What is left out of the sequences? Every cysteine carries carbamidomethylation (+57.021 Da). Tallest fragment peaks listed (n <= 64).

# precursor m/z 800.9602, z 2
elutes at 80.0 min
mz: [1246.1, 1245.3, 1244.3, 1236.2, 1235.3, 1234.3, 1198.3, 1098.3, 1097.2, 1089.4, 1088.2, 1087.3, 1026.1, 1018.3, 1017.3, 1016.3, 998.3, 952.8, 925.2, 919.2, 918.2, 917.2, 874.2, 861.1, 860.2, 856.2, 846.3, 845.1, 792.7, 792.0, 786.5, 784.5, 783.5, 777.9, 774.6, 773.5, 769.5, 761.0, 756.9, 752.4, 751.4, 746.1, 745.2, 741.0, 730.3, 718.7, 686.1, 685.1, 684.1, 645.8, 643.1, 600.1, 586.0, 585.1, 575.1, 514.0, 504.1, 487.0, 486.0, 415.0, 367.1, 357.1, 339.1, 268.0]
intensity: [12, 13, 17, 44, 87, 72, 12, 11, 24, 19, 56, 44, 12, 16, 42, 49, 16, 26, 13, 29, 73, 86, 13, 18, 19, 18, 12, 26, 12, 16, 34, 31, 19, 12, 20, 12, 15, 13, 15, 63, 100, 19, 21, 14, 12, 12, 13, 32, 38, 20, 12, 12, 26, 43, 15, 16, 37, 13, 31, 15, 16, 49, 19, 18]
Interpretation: VPGIFAVGDVAAFPLK 99%
PTMs: none; Molecular formula: C78H121N17O19; Explained intensity: 43%; Order taken from the database: P2-I4, V10-A11, P14-K16
Interpreted peaks: 357.1 is y3 +PLK; 504.1 is y4 +F; 575.1 is y5 +A; 745.2 is y7 +VA; 860.2 is y8 +D; 917.2 is y9 +G; 1016.3 is y10 +V; 1087.3 is y11 +A; 1234.3 is y12 +F; 751.4 is y15²⁺ +PGI; 367.1 is b4; 514.0 is b5 +F; 585.1 is b6 +A; 684.1 is b7 +V; 856.2 is b9 +GD; 1097.2 is b12 +VAA; 1244.3 is b13 +F; 486.0 is y4-H2O or a5; 998.3 is y10-H2O or a11; 792.0 is precursor-H2O²⁺; 1098.3 is b12+i; 1245.3 is b13+i

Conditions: Proteolysis was carried out with trypsin. Ions fragmented via CID. The fragment scans are low resolution (about ±0.5 m/z).